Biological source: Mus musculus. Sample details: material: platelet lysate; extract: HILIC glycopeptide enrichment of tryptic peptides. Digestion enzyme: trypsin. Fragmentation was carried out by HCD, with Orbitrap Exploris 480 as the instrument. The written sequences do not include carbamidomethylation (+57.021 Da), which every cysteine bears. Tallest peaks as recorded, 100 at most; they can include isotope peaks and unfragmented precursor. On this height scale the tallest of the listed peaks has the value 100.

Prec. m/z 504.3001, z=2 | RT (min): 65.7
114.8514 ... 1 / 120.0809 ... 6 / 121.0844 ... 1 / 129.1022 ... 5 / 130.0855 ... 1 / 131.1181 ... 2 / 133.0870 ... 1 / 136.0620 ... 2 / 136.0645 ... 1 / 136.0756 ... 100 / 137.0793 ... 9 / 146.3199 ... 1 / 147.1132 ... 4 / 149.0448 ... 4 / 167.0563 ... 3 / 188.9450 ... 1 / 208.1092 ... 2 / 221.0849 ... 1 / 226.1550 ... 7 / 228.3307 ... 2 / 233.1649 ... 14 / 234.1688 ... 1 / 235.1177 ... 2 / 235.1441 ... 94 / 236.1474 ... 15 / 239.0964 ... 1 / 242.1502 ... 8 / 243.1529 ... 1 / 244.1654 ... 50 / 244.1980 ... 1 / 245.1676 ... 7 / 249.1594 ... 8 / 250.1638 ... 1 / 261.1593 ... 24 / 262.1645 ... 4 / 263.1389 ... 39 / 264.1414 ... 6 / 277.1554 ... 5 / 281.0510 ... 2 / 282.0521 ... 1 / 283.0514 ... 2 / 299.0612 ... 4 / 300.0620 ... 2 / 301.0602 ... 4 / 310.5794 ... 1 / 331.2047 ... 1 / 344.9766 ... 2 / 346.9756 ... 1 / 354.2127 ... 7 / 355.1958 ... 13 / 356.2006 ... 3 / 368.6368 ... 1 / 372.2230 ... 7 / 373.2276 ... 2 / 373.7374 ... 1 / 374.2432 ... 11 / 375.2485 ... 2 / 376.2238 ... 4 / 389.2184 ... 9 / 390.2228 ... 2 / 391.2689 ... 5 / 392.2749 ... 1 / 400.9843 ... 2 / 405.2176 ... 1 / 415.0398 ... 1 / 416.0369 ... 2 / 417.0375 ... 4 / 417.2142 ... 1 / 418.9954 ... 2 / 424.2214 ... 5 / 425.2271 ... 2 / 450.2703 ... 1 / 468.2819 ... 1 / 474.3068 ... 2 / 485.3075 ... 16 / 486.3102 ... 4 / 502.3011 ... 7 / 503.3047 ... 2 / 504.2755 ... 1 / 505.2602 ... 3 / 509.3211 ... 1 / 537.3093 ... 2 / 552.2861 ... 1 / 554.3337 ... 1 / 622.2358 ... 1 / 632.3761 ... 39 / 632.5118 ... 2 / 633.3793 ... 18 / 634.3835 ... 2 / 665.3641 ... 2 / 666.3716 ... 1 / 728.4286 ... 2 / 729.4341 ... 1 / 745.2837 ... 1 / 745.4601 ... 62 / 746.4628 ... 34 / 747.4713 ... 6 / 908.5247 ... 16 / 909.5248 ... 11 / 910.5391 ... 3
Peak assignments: 147.1132 [y1], 244.1654 [y2], 372.2230 [y3], 485.3075 [y4], 632.3761 [y5], 745.4601 [y6], 908.5247 [y7], 263.1389 [b2], 376.2238 [b3], 129.1022 [y1-H2O], 130.0855 [y1-NH3], 226.1550 [y2-H2O], 354.2127 [y3-H2O], 355.1958 [y3-NH3], 468.2819 [y4-NH3], 728.4286 [y6-NH3], 235.1441 [a2], 233.1649 [internal-LF-CO], 242.1502 [internal-LQ], 249.1594 [internal-YL-CO], 261.1593 [internal-LF], 277.1554 [internal-YL], 374.2432 [internal-LFL], 389.2184 [internal-FLQ], 424.2214 [internal-YLF], 502.3011 [internal-LFLQ], 537.3093 [internal-YLFL], 120.0809 [Imm-F], 136.0756 [Imm-Y], 121.0844 [Imm-F isotope], 137.0793 [Imm-Y isotope], 234.1688 [internal-LF-CO isotope], 236.1474 [a2 isotope], 243.1529 [internal-LQ isotope], 245.1676 [y2 isotope], 250.1638 [internal-YL-CO isotope], 262.1645 [internal-LF isotope], 264.1414 [b2 isotope], 356.2006 [y3-NH3 isotope], 373.2276 [y3 isotope], 375.2485 [internal-LFL isotope], 390.2228 [internal-FLQ isotope], 425.2271 [internal-YLF isotope], 486.3102 [y4 isotope], 503.3047 [internal-LFLQ isotope], 633.3793 [y5 isotope], 634.3835 [y5 2nd isotope], 729.4341 [y6-NH3 isotope], 746.4628 [y6 isotope], 747.4713 [y6 2nd isotope], 909.5248 [y7 isotope]
Assignment: VYLFLQPK
Conf.: very strong, 99%
Modifications: none
Elemental formula: C51H78N10O11
Calculated monoisotopic mass: 1006.5852 Da
Error: +0.5 ppm